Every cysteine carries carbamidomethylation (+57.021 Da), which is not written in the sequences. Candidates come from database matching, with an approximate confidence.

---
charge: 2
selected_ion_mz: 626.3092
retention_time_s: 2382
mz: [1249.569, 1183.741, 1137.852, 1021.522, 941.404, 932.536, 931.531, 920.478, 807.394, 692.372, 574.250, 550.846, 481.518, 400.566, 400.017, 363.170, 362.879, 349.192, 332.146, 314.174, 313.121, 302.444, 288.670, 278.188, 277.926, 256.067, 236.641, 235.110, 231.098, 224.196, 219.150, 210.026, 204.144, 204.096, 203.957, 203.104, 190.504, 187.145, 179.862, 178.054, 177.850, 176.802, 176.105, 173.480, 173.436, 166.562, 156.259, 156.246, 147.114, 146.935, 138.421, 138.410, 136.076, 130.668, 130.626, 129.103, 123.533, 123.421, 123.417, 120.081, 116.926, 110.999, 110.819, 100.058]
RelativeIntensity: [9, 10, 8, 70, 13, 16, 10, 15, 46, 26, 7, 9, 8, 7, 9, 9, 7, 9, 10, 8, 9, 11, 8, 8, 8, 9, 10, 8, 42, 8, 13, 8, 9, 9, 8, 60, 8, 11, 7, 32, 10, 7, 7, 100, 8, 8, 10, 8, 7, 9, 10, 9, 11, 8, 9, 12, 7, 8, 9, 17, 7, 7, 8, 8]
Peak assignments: 147.11 is y1 +K, 349.19 is y3 +MA, 692.37 is y6 +TIE, 807.39 is y7 +D, 920.48 is y8 +L, 1021.52 is y9 +T, 231.10 is b2 +TE, 332.15 is b3 +T, 129.10 is y1-18, 203.10 is a2
Match: TETLDTIEMAK
Certainty: firm
Chemical formula: C52H90N12O21S | Share of listed intensity explained: 33% | Bond coverage: 6 of 10 | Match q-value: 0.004 | Protein match: Enolase (eno, Q72F92) | Measured neutral mass: 1250.604 Da | Specificity: one end was not made by the enzyme | Residues whose order the peaks leave open: T1-E2, T6-E8, M9-A10

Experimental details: This sample is of Nitratidesulfovibrio vulgaris str. Hildenborough origin. Sample details: strain: Hildenborough DSM 644; material: whole cell pellet; treatment: no sulfamethoxazole; dose: 0 µM; medium: hydrogen, acetate, sulfate; time: day 31, late stationary phase; extract: tryptic digest of crude extract. The proteins underwent trypsin digestion. Instrument: Orbitrap Fusion (fragmentation by HCD).